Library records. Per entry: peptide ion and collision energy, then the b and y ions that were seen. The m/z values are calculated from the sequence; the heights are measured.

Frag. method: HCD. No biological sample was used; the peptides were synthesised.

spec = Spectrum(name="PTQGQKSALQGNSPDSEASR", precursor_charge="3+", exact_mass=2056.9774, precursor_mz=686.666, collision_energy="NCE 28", mz=np.array([175.1190,199.1077,262.1510,327.1663,333.1881,364.1903,381.1748,384.1878,399.7089,424.6909,456.2509,462.2307,481.7123,510.2231,512.2463,520.2802,548.7909,549.2627,574.2523,605.8124,630.7944,640.3413,649.3284,664.2897,666.3129,697.8548,709.8290,727.3734,755.3682,761.3424,773.8764,798.4105,837.9057,848.3745,863.4056,866.4164,911.4945,930.4457,962.4174,980.9696,1019.4388,1039.5531,1096.5746,1147.4974,1210.6174,1260.5815,1297.6495,1331.6187,1418.6506]), intensity=np.array([3,25,5,10,10,1,49,3,4,18,5,4,2,3,16,18,8,23,10,18,3,17,32,11,1,1,1,2,3,100,3,6,2,27,1,16,14,15,12,14,34,6,3,7,3,2,4,1,1]), label=["y1","b2","y2","b3","y3","b7++","y7++","b4","b8++","y8++","b9++","y4","y9++","y10++","b5","b10++","b11++","y5","y11++","b12++","y12++","b6","b13++","y6","y13++","b14++","y14++","b7","b15++","y7","y15++","b8","y16++","y8","b17++","y17++","b9","y18++","y9","y19++","y10","b10","b11","y11","b12","y12","b13","y13","y14"])

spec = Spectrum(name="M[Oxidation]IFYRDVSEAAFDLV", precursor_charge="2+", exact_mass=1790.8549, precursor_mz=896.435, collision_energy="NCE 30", mz=np.array([231.1703,261.1267,408.1952,471.2311,514.7471,579.2684,614.7870,650.3055,941.4550,1028.4869,1157.5295,1228.5667,1299.6038,1561.6991]), intensity=np.array([35,19,20,8,14,92,100,26,36,12,36,37,42,17]), label=["y2","b2","b3","b7++","b8++","b9++","b10++","b11++","b7","b8","b9","b10","b11","b13"])

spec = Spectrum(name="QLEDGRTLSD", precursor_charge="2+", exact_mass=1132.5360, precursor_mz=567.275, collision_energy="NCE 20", mz=np.array([134.0448,221.0768,242.1499,334.1609,371.1925,382.1827,435.2086,446.7040,457.2405,486.2195,500.7565,503.2460,591.3097,648.3311,699.3420,763.3581,800.3897,892.4007,913.4738,1005.4847]), intensity=np.array([22,83,48,5,18,8,6,28,6,4,11,4,9,19,2,100,1,80,4,5]), label=["y1","y2","b2","y3","b3","y7++","y4","y8++","b8++","b4","b9++","y9++","y5","y6","b6","y7","b7","y8","b8","y9"])

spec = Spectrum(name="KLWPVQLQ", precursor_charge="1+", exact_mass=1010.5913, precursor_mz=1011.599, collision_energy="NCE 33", mz=np.array([147.0764,242.1863,260.1605,388.2191,428.2656,487.2875,525.3184,584.3402,624.3868,752.4454,770.4196,865.5294,883.5036]), intensity=np.array([29,5,11,18,33,3,6,100,29,24,40,29,4]), label=["y1","b2","y2","y3","b3","y4","b4","y5","b5","b6","y6","b7","y7"])

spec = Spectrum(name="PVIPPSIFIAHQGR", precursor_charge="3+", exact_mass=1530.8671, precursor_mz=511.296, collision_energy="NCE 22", mz=np.array([197.1284,232.1404,249.1326,284.6512,310.2125,341.1932,360.1990,414.7274,497.2579,563.3118,568.2950,611.8382,668.3802,681.3791,704.4341,717.9144,828.4475,851.5026,1125.6163]), intensity=np.array([24,1,1,1,14,1,1,1,2,6,2,100,41,2,3,3,1,2,3]), label=["b2","y2","y4++","y5++","b3","y6++","y3","y7++","y4","y10++","y5","y11++","y12++","y6","b7","y13++","y7","b8","y10"])

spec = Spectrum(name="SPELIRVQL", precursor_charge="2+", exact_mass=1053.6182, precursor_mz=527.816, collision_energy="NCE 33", mz=np.array([132.1019,185.0921,260.1605,314.1347,348.7056,359.2289,398.2398,427.2187,462.2691,484.3004,515.3300,540.3028,628.4141,696.4039,741.4981,795.4723,870.5407,923.5309,967.5935]), intensity=np.array([5,39,3,43,4,2,1,11,4,54,36,1,77,11,89,7,100,4,7]), label=["y1","b2","y2","b3","b6++","y3","b7++","b4","b8++","y8++","y4","b5","y5","b6","y6","b7","y7","b8","y8"])

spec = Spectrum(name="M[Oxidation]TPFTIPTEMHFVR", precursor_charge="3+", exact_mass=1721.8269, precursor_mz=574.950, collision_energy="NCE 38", mz=np.array([175.1190,249.0903,274.1874,279.6610,345.1812,346.1431,421.2558,508.7527,558.3147,689.3528,689.3552,818.3978,919.4454,1016.4982,1129.5823,1230.6300]), intensity=np.array([60,17,6,6,3,1,17,34,19,24,24,14,17,100,7,9]), label=["y1","b2","y2","y4++","y5++","b3","y3","y8++","y4","y11++","y5","y6","y7","y8","y9","y10"])

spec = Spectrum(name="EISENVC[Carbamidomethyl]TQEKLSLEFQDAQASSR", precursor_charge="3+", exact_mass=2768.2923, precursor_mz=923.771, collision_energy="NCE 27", mz=np.array([175.1190,243.1339,262.1510,330.1660,349.1830,420.2201,459.2086,505.2385,548.2787,573.2515,619.3158,626.3018,672.3199,734.3428,759.8589,790.4073,816.4009,854.9286,862.4013,918.9579,969.4818,1009.4697,1049.4971,1099.0314,1138.5123,1156.0527,1220.5741,1251.5964,1264.0901,1320.6321,1338.6284,1431.6785,1451.7125,1518.7104,1579.8075]), intensity=np.array([8,34,10,12,23,33,4,11,28,8,54,4,18,84,4,12,4,9,72,6,26,91,100,38,70,47,18,27,85,5,42,5,15,5,6]), label=["y1","b2","y2","b3","y3","y4","b4","y9++","y5","b5","y6","y11++","b6","y7","b13++","y14++","b14++","y15++","y8","y16++","y17++","y9","y18++","y19++","y10","y20++","y21++","y11","y22++","y23++","y12","b12","y13","b13","y14"])

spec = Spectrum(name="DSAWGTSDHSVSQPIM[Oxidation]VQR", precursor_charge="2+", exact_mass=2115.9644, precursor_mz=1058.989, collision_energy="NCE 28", mz=np.array([175.1190,303.1775,549.2814,750.3672,759.4182,829.4017,887.4767,922.4414,957.3697,957.9600,974.5088,1001.4760,1044.4017,1073.5771,1143.4701,1160.6093,1297.6681,1358.5608,1499.7271,1657.7963]), intensity=np.array([17,12,13,11,100,56,18,72,40,13,77,96,41,19,47,56,39,72,13,30]), label=["y1","y2","y4","y13++","y6","y15++","y7","y16++","b9","y17++","y8","y18++","b10","y9","b11","y10","y11","b13","y13","y15"])

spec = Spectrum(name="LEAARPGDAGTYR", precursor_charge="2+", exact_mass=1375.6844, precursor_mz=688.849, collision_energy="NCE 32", mz=np.array([175.1190,243.1339,314.1711,338.1823,385.2082,418.6985,496.2514,496.7491,532.2676,541.3093,567.2885,567.7861,810.4105,836.3897,881.4476,938.4690,1039.5167,1202.5801]), intensity=np.array([23,15,9,2,2,5,2,2,3,22,100,53,90,54,4,3,10,7]), label=["y1","b2","b3","y2","b4","y8++","y4","y9++","y10++","b5","y5","y11++","b8","y8","b9","b10","b11","b12"])